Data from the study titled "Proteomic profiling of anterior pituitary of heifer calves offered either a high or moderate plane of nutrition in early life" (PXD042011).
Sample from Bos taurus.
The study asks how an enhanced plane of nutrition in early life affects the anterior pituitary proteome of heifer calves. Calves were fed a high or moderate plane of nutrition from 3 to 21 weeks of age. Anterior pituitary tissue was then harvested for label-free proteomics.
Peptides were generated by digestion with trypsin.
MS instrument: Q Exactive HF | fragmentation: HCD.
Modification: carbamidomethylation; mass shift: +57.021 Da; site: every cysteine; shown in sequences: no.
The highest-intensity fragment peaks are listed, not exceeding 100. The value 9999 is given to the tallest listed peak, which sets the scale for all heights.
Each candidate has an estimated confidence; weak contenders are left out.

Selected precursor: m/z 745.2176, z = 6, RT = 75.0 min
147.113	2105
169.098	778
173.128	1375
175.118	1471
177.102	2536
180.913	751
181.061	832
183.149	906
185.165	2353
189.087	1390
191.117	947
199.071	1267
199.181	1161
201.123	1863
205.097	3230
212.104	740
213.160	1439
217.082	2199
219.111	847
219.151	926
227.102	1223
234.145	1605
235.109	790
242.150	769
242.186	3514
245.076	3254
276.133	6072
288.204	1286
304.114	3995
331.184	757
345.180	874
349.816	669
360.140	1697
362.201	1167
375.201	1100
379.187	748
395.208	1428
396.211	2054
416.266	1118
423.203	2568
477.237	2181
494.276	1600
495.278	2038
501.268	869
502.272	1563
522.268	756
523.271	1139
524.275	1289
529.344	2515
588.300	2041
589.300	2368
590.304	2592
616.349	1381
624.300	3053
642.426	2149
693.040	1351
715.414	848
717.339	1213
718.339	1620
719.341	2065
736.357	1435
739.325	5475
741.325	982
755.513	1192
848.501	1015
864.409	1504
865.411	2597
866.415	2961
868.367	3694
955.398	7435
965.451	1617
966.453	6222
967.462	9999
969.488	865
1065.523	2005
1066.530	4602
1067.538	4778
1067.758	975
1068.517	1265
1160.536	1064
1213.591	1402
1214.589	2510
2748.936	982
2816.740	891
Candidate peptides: {"LKPATDKDGKPLLPEAEEKPKPLSESELIDELSEDFDQSK": "60%", "none of these": "40%"}
Neutral mass: 4465.262 Da
Peak annotations: 147.113 -> y1, 234.145 -> y2, 362.201 -> y3, 624.300 -> y5, 739.325 -> y6, 868.367 -> y7, 955.398 -> y8, 242.186 -> b2, 345.180 -> y3-NH3